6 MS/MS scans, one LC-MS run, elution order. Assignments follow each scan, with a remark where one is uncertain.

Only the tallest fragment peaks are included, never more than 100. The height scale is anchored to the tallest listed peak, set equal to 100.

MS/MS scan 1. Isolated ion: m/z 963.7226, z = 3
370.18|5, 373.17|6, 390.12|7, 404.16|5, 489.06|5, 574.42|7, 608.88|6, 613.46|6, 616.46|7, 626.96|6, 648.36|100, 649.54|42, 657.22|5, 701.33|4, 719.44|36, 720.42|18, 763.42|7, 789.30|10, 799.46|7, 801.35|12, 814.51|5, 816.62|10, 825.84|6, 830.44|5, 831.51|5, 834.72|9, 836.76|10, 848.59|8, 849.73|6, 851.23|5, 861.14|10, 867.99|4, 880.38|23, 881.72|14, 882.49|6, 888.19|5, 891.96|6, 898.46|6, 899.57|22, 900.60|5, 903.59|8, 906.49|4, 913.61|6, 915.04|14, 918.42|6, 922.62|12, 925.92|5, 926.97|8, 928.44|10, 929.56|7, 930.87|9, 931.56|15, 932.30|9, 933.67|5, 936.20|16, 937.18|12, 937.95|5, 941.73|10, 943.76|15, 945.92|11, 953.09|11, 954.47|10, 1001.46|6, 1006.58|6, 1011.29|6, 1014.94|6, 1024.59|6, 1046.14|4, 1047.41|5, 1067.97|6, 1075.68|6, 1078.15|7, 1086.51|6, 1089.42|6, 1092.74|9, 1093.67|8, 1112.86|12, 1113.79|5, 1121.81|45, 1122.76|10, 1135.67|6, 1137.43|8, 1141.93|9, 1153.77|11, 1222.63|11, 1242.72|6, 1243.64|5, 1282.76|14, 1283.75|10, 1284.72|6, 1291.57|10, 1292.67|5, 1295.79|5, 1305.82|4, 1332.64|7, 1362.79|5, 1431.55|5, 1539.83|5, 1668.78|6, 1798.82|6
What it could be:
1. EM[Oxidation]LM[Oxidation]EDVGSEEEQEEEDEAPFQEK (confidence 99%)
Error: +2.9 ppm
Bonds covered: 11 of 23
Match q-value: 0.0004
Measured neutral mass: 2888.146 Da
Order taken from the database: E1-L3, M4-V7, G8-S9, E12-Q13, E16-D17, P20-F21, Q22-K24
Interpreted peaks:
m/z 648.36: y5
m/z 1121.81: b19^2
m/z 649.54: y5 13C
m/z 719.44: y6
m/z 880.38: b7
m/z 899.57: b15^2
m/z 720.42: y6 13C
m/z 1282.76: b11
m/z 1112.86: y19^2 or b19-18^2
m/z 1283.75: b11 13C
m/z 1092.74: y9
m/z 834.72: b14^2
m/z 848.59: y7
m/z 1093.67: y9 13C
m/z 1332.64: y11-18
m/z 390.12: b3
m/z 849.73: y7 13C
m/z 1668.78: b14
m/z 1024.59: b9
m/z 933.67: y15^2
m/z 831.51: y7-17
m/z 1539.83: b13
m/z 404.16: y3
m/z 830.44: y7-18
m/z 701.33: y6-18

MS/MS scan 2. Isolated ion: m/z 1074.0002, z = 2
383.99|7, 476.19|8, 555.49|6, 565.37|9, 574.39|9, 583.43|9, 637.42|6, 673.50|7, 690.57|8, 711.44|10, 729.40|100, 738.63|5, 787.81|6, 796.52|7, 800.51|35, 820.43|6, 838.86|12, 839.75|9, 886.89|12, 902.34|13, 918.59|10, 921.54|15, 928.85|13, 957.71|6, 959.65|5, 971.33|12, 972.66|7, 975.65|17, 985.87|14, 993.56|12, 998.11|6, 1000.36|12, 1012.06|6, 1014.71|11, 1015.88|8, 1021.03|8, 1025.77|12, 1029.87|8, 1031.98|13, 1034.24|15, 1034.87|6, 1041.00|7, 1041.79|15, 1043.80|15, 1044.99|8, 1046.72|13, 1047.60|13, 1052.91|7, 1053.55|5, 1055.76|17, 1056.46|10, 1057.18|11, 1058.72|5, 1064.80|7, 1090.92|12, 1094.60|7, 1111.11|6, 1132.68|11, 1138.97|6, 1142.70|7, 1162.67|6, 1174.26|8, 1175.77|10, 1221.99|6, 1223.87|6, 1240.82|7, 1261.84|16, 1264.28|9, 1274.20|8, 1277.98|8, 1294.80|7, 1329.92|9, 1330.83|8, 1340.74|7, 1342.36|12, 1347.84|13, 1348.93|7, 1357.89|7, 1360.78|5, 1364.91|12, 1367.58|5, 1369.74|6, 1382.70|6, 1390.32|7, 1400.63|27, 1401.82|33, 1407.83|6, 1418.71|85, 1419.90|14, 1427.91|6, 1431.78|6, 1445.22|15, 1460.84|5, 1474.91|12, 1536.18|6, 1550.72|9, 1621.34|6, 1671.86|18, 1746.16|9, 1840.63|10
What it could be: unidentified
Measured neutral mass: 2145.986 Da

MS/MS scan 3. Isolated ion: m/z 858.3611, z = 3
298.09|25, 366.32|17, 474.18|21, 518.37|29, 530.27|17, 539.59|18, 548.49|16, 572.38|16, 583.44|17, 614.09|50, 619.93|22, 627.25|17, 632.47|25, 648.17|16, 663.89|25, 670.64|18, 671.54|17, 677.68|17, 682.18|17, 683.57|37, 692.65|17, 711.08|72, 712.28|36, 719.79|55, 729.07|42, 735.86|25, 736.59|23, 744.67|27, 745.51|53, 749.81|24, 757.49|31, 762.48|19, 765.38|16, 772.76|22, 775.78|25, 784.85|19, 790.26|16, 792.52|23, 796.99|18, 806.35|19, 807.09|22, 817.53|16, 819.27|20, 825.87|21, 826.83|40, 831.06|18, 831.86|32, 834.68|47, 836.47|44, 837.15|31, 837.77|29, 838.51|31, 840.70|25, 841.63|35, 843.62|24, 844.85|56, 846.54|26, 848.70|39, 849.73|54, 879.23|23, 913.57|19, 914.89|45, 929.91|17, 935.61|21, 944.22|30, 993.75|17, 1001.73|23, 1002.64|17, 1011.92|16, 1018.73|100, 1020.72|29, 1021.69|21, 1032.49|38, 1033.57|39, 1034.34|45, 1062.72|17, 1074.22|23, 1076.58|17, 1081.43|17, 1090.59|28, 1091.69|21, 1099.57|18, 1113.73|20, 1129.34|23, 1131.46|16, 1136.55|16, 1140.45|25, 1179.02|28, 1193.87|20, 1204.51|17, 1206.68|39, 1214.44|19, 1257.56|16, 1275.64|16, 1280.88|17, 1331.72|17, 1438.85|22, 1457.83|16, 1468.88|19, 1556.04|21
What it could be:
1. IGSM[Oxidation]DELEEGESYVC[Propionamide]SSDNFFK (confidence 90%)
Error: -0.3 ppm
Bonds covered: 10 of 21
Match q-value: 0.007
Measured neutral mass: 2572.061 Da
Order taken from the database: I1-L7, G10-E11, D18-F21
Interpreted peaks:
m/z 1018.73: y8
m/z 844.85: y7
m/z 729.07: b13^2
m/z 1206.68: b11
m/z 757.49: y6
m/z 1020.72: b9
m/z 1556.04: b14
m/z 1021.69: b9 13C
m/z 762.48: b7
m/z 1214.44: b21^2
m/z 670.64: y5
m/z 1280.88: y10

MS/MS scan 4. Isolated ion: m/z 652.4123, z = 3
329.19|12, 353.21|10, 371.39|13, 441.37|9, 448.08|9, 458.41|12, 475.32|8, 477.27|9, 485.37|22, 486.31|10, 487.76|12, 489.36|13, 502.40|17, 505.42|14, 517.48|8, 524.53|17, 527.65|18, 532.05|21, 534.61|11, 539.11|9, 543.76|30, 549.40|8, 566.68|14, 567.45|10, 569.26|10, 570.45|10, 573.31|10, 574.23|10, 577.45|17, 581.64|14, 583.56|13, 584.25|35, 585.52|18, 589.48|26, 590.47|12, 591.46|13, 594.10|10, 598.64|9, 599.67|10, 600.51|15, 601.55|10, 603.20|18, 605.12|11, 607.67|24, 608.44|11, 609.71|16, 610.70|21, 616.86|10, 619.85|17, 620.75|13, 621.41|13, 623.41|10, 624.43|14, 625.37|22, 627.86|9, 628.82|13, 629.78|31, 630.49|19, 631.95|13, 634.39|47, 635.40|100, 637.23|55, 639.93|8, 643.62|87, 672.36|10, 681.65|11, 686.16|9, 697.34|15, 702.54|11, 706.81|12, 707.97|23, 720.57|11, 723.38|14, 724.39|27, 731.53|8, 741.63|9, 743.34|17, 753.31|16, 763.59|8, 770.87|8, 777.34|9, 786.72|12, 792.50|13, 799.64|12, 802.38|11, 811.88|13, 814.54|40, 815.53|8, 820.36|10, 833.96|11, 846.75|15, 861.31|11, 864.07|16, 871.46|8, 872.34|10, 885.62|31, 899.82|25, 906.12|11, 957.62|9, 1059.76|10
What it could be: not identified
Measured neutral mass: 1954.215 Da

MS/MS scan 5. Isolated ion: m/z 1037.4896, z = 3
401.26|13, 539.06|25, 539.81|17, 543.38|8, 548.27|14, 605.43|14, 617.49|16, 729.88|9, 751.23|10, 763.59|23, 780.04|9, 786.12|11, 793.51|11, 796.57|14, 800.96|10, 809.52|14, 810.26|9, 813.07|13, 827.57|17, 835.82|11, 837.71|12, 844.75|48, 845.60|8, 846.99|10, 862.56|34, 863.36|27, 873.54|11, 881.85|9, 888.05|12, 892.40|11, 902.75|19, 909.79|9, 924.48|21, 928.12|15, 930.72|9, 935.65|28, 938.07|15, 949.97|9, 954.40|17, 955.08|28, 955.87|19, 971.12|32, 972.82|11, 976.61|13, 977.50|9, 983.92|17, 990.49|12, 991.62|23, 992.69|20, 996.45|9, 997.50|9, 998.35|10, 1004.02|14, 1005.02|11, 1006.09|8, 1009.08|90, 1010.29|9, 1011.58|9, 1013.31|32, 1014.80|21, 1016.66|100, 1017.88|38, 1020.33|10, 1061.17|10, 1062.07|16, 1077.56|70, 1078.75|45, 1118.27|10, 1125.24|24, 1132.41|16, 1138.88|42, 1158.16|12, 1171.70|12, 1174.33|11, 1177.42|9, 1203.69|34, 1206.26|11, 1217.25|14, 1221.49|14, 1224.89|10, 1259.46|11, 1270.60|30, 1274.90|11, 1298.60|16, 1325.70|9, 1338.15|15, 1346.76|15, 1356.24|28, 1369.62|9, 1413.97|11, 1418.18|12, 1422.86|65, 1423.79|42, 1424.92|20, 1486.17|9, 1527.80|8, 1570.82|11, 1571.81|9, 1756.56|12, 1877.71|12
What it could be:
1. RYLGDASVEPDPLQM[Oxidation]PTFPPDYGFPER (confidence 99%)
Error: -0.7 ppm
Bonds covered: 9 of 26
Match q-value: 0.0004
Measured neutral mass: 3109.447 Da
Order taken from the database: R1-S7, P10-D11, P12-M15, T17-F18, P19-G23, P25-R27
Interpreted peaks:
m/z 1077.56: y9
m/z 1422.86: y12
m/z 844.75: b15^2
m/z 1078.75: y9 13C
m/z 1423.79: y12 13C
m/z 862.56: b8
m/z 1203.69: b11
m/z 1125.24: y19^2
m/z 763.59: b7
m/z 991.62: b9
m/z 1346.76: b24-18^2
m/z 548.27: y4
m/z 605.43: y5 or b5
m/z 401.26: y3
m/z 1325.70: y11

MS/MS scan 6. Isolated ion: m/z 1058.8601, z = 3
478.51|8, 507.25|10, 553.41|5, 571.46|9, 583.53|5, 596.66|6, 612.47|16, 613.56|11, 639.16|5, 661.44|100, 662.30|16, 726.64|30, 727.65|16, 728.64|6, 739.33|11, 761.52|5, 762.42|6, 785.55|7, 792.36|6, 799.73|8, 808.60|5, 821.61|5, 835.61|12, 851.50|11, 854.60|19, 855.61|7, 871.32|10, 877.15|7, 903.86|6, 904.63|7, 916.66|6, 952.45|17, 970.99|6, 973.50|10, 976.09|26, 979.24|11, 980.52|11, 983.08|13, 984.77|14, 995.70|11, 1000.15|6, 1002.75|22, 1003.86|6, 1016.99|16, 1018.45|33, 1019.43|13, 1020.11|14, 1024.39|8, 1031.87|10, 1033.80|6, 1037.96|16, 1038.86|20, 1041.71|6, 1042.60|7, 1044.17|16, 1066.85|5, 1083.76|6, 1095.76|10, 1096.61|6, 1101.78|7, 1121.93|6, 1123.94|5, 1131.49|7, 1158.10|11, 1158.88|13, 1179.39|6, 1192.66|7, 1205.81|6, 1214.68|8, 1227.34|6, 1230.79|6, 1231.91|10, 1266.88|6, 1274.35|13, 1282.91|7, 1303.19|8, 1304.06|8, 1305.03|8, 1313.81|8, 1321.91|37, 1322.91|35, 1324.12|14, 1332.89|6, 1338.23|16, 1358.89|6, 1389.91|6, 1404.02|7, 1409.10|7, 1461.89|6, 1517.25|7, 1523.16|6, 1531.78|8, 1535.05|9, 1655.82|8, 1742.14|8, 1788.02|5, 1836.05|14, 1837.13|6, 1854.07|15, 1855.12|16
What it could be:
1. LDLDNSGSLSVEEFM[Oxidation]SLPELQQNPLVQR (confidence 90%)
Error: +1.1 ppm
Bonds covered: 10 of 27
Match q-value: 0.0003
Measured neutral mass: 3173.558 Da
Order taken from the database: L1-N5, S6-S10, E12-S16, L20-Q21, P24-R28
Interpreted peaks:
m/z 661.44: y11^2
m/z 1321.91: y11
m/z 1322.91: y11 13C
m/z 726.64: y6
m/z 976.09: b18^2
m/z 1002.75: b10
m/z 854.60: y7
m/z 727.65: y6 13C
m/z 1037.96: y17^2
m/z 612.47: y5
m/z 1855.12: b17 13C
m/z 1854.07: b17
m/z 1836.05: b17-18
m/z 984.77: b10-18
m/z 1095.76: y9
m/z 871.32: b16^2
m/z 1031.87: b19-18^2
m/z 571.46: b5
m/z 1101.78: b11
m/z 785.55: b8-17
m/z 855.61: y7 13C
m/z 1837.13: b17-18 13C
m/z 1096.61: y9 13C
m/z 1003.86: b10 13C
m/z 1083.76: b11-18
m/z 553.41: b5-18

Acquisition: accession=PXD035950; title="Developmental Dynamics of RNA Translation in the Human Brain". Sample organism: Homo sapiens. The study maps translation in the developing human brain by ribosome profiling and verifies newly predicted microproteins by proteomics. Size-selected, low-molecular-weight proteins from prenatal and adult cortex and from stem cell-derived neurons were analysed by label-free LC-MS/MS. Sample details: material: neurons. Digestion of the proteins employed trypsin. MS2 spectra: CID, acquired on LTQ Orbitrap Velos. Fragment tolerance: 0.5 m/z.